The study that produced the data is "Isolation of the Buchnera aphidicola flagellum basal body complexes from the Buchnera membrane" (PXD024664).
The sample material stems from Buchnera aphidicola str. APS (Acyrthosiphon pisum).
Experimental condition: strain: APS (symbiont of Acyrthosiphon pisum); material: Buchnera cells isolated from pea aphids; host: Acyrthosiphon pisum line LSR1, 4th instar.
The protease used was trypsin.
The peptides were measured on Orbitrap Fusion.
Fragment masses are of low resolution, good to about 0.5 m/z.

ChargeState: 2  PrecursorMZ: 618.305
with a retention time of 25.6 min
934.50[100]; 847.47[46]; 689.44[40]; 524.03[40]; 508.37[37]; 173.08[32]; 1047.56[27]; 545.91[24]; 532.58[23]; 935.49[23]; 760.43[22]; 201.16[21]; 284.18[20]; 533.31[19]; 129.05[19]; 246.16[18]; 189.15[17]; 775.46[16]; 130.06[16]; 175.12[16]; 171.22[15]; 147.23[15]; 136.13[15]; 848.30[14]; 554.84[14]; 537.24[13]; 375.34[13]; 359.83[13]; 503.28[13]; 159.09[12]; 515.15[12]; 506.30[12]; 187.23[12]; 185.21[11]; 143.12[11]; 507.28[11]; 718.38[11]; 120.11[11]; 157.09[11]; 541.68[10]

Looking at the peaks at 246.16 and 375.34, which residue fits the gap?
The observed gap, 129.18, agrees with the residue mass of glutamate (E), 129.04.

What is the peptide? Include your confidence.
STISSAWQEAR, probability 99%

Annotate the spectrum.
934.50 (y8), 847.47 (y7), 689.44 (y5), 524.03 (y9^2), 1047.56 (y9), 935.49 (y8 13C), 760.43 (y6), 284.18 (b3-H2O), 246.16 (y2), 189.15 (b2), 175.12 (y1), 171.22 (b2-H2O), 848.30 (y7 13C), 375.34 (y3), 503.28 (y4), 159.09 (Imm-W), 157.09 (y1-H2O)

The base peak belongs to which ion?
The annotation at m/z 934.50 is y8, which stands for the last 8 residues (SSAWQEAR), charge 1+.

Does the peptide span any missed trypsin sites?
It has none.

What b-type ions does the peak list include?
b2.

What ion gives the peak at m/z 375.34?
The peak at m/z 375.34 is the ion y3, which here means the last 3 residues (EAR), charge 1+.